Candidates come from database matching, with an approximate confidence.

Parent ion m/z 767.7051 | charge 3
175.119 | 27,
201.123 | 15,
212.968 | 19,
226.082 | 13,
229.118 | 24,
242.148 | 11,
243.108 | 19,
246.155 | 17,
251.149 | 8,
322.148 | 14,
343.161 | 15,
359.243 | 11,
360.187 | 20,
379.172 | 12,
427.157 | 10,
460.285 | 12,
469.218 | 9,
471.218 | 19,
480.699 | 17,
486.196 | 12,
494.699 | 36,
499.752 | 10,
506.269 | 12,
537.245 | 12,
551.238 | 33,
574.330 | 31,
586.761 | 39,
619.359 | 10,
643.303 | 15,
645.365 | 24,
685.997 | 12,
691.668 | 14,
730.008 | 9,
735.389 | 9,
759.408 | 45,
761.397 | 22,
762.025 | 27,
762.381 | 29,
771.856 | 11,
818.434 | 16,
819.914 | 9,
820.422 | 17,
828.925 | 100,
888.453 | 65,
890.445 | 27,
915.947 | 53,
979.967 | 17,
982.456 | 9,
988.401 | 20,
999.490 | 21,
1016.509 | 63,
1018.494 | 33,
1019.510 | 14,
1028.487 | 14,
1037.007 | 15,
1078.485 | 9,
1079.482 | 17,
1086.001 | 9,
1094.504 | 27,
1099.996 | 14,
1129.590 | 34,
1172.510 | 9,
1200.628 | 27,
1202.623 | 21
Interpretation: none found

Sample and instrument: The sample was obtained from Bos taurus. Recorded for this sample: strain: German Holstein; material: kidney cortex and medulla; medium: total mixed ration, 15% crude protein. Proteolytic enzyme: trypsin. Source instrument: Q Exactive HF.